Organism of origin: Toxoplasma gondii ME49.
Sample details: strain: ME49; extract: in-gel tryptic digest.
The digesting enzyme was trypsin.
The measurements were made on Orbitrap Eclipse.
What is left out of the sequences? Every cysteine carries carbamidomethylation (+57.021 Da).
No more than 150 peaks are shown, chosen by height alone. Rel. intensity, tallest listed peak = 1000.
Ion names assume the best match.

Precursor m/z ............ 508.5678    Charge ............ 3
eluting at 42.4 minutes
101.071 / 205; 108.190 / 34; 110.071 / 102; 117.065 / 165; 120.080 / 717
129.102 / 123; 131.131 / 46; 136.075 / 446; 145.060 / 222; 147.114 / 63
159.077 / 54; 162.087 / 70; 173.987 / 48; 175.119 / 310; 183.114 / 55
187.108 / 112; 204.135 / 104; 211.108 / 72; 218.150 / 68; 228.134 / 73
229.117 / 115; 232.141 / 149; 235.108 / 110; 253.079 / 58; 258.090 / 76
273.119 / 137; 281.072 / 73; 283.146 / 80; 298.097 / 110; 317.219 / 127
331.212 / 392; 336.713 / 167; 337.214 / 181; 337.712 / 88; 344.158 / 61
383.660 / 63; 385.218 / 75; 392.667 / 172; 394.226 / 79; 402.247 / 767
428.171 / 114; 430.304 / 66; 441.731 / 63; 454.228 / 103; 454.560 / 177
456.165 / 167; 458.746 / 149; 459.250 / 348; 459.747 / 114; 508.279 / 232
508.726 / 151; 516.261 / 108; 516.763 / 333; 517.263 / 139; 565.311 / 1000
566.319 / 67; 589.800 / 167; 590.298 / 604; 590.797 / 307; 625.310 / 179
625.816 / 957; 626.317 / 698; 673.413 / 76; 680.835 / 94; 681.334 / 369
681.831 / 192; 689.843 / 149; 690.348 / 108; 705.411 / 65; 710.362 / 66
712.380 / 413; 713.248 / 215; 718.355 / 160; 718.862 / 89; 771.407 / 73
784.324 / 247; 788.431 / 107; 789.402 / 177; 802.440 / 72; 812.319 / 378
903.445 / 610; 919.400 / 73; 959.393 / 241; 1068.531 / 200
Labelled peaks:
- Imm-H, 110.071
- Imm-F, 120.080
- Imm-Y, 136.075
- b2, 159.077
- y1, 175.119
- int AVG, 228.134
- y2, 232.141
- y3, 331.212
- y4-NH3, 385.218
- y4, 402.247
- a4, 428.171
- b4, 456.165
- y5, 565.311
- y5 iso1, 566.319
- y6, 712.380
- b6, 713.248
- a7, 784.324
- b7, 812.319
- b8, 959.393
- y9, 1068.531
Possible sequences:
1. GTCHPCVFYAVGR (0.99)
PTMs: only the fixed ones
Formula: C66H98N20O18S2
Calculated monoisotopic mass: 1522.6809 Da
Precursor mass error: +0.4 ppm